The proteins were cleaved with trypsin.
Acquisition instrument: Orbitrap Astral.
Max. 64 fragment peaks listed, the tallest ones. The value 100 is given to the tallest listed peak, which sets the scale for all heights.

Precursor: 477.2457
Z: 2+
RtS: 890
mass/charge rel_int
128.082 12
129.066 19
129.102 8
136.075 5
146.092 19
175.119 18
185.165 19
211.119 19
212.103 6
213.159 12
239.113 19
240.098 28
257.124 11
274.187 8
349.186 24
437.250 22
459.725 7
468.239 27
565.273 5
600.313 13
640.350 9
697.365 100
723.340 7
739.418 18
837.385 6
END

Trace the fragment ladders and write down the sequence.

The neutral mass of the precursor (m/z 477.2457, 2+) is 952.477 Da.

Starting from water plus a proton (19.018), the y series reads from the C-terminus:
y1 175.119: +156.101 = R
y2 274.187: +99.068 = V
y3 437.250: +163.063 = Y
y4 600.313: +163.063 = Y
y5 697.365: +97.052 = P
Remainder from the last y ion to MH+: 256.12 = a mass that would fit Q + Q

Combined: <gap 256.12>PYYVR. These steps give only the mass of each gap.

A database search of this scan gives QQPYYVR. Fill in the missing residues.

Gap 256.12 -> QQ (256.117)
The peptide's calculated mass is 952.477 Da.

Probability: 99%
Assignments:
Imm-Y	136.08
y1	175.12
b2-H2O	239.11
b2-NH3	240.10
b2	257.12
y2	274.19
y5++	349.19
y3	437.25
prec-H2O++	468.24
y4	600.31
y5	697.37